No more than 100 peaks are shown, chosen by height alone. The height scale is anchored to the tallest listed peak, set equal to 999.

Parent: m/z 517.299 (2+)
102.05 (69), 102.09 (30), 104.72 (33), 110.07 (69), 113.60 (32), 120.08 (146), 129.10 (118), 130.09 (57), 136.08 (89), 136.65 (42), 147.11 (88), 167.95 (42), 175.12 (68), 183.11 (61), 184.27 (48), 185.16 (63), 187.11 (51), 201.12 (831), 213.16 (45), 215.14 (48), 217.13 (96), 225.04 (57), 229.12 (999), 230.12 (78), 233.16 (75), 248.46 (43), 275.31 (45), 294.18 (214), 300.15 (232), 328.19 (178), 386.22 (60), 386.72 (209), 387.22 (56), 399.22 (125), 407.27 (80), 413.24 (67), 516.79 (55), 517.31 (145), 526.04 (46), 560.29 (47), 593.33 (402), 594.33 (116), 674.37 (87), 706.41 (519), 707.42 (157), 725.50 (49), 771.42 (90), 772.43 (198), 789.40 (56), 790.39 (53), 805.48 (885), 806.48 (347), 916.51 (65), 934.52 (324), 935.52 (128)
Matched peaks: 102.05 [immonium E] | 120.08 [immonium F] | 129.10 [y1-H2O+] | 130.09 [y1-NH3+] | 147.11 [y1+] | 185.16 [VL-CO internal] | 201.12 [a2+] | 213.16 [VL internal] | 229.12 [b2+] | 230.12 [b2+ M+1] | 294.18 [y2+] | 300.15 [LGE internal] | 328.19 [b3+] | 399.22 [EVLG internal] | 407.27 [y3+] | 413.24 [LGEI internal] | 593.33 [y5+] | 594.33 [y5+ M+1] | 706.41 [y6+] | 707.42 [y6+ M+1] | 805.48 [y7+] | 806.48 [y7+ M+1] | 916.51 [y8-H2O+] | 934.52 [y8+] | 935.52 [y8+ M+1]
Top hit: VEVLGEIFK
Certainty: 0.99
Other possibilities: none
Modifications: none; Molecular formula: C49H80N10O14; Calculated mass: 1032.5855 Da; Intensity explained: 75%; Bond coverage: 7 of 8; Source protein: Cone cGMP-specific 3',5'-cyclic phosphodiesterase subunit alpha' (PDE6C, P51160)

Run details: Origin (species): Homo sapiens. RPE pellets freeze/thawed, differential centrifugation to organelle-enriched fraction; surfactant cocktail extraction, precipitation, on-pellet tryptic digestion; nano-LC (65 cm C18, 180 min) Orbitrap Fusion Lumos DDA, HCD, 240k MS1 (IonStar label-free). The proteins underwent trypsin digestion. Acquisition instrument: Orbitrap Fusion Lumos.